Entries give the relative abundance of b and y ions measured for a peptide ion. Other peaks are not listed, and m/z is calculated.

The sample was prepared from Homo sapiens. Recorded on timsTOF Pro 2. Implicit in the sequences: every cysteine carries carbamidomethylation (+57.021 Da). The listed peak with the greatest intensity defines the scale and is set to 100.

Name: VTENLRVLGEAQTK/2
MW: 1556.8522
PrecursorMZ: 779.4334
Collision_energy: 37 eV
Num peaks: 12
248.160 87 y2
330.166 86 b3
376.219 100 y3
447.256 55 y4
633.320 95 y6
746.404 39 y7
845.473 7 y8
925.547 55 b8
982.568 58 b9
1111.611 39 b10
1182.648 61 b11
1310.706 36 b12

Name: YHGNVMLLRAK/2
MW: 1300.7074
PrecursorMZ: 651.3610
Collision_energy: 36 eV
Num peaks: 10
301.130 100 b2
374.251 50 y3
571.262 60 b5
600.419 41 y5
731.460 46 y6
830.528 34 y7
928.471 49 b8
944.571 58 y8
1001.592 96 y9
1155.609 36 b10

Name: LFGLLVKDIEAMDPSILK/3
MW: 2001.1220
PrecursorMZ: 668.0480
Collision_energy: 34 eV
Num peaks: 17
260.197 49 y2
460.313 57 y4
557.366 100 y5
672.393 59 y6
680.363 54 y12++
786.439 62 y14++
803.433 70 y7
871.492 50 y16++
874.470 50 y8
886.540 37 b8
945.026 57 y17++
999.624 40 b9
1003.513 62 y9
1128.666 49 b10
1199.703 30 b11
1231.624 46 y11
1458.787 7 y13

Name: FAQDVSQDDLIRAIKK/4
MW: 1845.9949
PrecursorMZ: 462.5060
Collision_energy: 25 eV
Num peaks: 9
388.292 38 y3
462.198 46 b4
478.816 76 y8++
536.330 100 y9++
561.267 57 b5
600.359 61 y10++
615.430 41 y5
643.875 39 y11++
956.625 21 y8

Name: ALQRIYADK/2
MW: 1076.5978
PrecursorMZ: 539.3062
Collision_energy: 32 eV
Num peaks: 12
262.140 80 y2
333.177 20 y3
469.288 23 b4
496.240 9 y4
582.372 49 b5
609.324 32 y5
745.436 32 b6
765.425 100 y6
816.473 50 b7
893.484 23 y7
931.500 29 b8
1006.568 47 y8

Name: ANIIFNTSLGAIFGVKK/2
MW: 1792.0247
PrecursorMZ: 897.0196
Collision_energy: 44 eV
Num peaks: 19
275.208 26 y2
299.171 100 b3
374.276 47 y3
412.255 49 b4
431.298 34 y4
559.324 5 b5
578.366 54 y5
673.367 24 b6
691.450 36 y6
762.487 24 y7
774.414 55 b7
819.509 42 y8
861.446 32 b8
932.593 24 y9
1019.625 36 y10
1120.672 19 y11
1234.715 43 y12
1381.784 44 y13
1494.868 35 y14

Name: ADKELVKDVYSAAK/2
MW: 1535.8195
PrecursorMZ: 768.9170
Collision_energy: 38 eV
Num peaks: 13
315.166 65 b3
444.209 66 b4
539.282 48 y5
557.293 37 b5
638.351 43 y6
656.361 100 b6
753.378 68 y7
881.473 39 y8
899.483 73 b8
980.541 46 y9
998.552 42 b9
1093.625 65 y10
1161.615 55 b10